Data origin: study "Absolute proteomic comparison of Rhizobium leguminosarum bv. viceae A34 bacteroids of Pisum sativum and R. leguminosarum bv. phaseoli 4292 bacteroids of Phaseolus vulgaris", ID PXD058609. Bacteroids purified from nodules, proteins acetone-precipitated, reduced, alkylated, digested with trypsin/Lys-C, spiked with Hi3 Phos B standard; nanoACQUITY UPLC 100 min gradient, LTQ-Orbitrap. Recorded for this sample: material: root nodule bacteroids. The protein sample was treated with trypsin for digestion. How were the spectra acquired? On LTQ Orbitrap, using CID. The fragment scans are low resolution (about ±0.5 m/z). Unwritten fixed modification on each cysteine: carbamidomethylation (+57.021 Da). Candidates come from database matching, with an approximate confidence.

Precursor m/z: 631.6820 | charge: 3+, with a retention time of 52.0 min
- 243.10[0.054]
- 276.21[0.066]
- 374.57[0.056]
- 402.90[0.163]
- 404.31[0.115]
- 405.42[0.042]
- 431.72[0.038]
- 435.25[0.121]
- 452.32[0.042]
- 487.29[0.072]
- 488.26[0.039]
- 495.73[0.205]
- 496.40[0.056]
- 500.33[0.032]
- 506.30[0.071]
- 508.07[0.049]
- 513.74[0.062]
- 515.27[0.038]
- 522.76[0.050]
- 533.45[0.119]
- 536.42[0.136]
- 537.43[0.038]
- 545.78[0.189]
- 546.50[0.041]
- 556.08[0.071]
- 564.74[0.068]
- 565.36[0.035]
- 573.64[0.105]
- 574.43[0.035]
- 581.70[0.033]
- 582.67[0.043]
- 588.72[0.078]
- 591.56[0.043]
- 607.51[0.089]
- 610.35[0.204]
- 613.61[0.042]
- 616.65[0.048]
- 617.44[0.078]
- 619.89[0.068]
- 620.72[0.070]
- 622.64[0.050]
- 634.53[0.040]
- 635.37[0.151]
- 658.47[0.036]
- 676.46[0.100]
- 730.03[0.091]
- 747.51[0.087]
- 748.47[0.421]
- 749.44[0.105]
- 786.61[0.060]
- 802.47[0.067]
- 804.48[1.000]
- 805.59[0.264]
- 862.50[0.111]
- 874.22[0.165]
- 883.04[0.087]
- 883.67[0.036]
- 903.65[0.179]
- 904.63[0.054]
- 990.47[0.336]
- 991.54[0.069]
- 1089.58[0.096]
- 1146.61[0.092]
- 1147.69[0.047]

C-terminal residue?
Lysine, symbol K.

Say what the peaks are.
* 404.31 = y3 +TRK
* 533.45 = y4 +E
* 634.53 = y5 +T
* 747.51 = y6 +I
* 804.48 = y7 +G
* 402.90 = y7^2+
* 903.65 = y8 +V
* 452.32 = y8^2+
* 730.03 = y13^2+
* 435.25 = b3 +RYD
* 635.37 = b5 +TV
* 748.47 = b6 +I
* 862.50 = b7 +N
* 990.47 = b8 +Q
* 495.73 = b8^2+
* 1089.58 = b9 +V
* 545.78 = b9^2+
* 1146.61 = b10 +G
* 874.22 = b15^2+
* 536.42 = b9-H2O^2+ or b4
* 405.42 = y3 M+1
* 749.44 = b6 M+1
* 805.59 = y7 M+1
* 904.63 = y8 M+1
* 991.54 = b8 M+1
* 1147.69 = b10 M+1

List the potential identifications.
RYDTVINQVGITETRK
ID confidence: 99%